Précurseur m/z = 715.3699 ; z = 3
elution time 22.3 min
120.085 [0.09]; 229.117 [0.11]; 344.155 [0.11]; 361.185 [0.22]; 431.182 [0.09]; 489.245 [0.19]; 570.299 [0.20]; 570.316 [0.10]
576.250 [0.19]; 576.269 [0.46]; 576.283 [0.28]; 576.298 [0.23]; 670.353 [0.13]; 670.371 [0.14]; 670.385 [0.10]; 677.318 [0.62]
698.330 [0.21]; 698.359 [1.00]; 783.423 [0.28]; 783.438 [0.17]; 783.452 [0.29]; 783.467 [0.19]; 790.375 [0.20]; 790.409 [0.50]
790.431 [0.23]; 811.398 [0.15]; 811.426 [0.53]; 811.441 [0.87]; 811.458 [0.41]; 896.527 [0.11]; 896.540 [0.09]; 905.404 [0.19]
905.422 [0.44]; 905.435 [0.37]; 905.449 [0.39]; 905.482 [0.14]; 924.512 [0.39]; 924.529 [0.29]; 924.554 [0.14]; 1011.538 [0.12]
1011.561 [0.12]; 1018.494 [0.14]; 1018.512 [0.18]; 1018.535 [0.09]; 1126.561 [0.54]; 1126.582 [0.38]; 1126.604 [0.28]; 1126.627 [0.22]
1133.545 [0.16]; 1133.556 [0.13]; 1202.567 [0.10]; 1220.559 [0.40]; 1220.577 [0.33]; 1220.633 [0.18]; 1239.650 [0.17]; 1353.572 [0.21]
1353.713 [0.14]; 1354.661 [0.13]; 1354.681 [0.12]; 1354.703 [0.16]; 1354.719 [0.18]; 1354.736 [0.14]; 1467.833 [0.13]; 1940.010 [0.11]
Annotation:
| m/z | ion |
|---|---|
| 361.185 | y3 |
| 489.245 | y4 |
| 576.269 | y5 |
| 677.318 | y6 |
| 790.409 | y7 |
| 905.435 | y8 |
| 1018.512 | y9 |
| 1133.545 | y10 |
| 1220.577 | y11 |
| 570.299 | b6 |
| 698.359 | b7 |
| 811.441 | b8 |
| 924.529 | b9 |
| 1011.561 | b10 |
| 1126.582 | b11 |
| 1239.650 | b12 |
| 1354.703 | b13 |
| 1940.010 | b18 |
| 344.155 | y3-NH3 |
| 1202.567 | y11-H2O |
| 783.452 | a8 |
| 896.527 | a9 |
| 229.117 | internal DL |
Likeliest peptide: RPGSTAQILSDLDLTSQREG (0.99)
Modified residues: none
Calculated mass: 2143.0869 Da
Matched intensity: 45%
Protein match: Plexin-B2 (PLXNB2, O15031)
Residues: 1518-1537
Organism: Homo sapiens
Precursor neutral mass: 2143.088 Da

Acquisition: Source species: Homo sapiens. Experimental condition: run type: fraction series; strain: IHW09090; material: HLA-homozygous B lymphoblastoid cells; medium: RPMI with 15% fetal bovine serum and sodium pyruvate; extract: HLA-DQ-bound peptides (SPVL3 antibody affinity eluate); fraction: RP-HPLC fraction 23. Prep note: protease digestion skipped. For these measurements the instrument was TripleTOF 5600.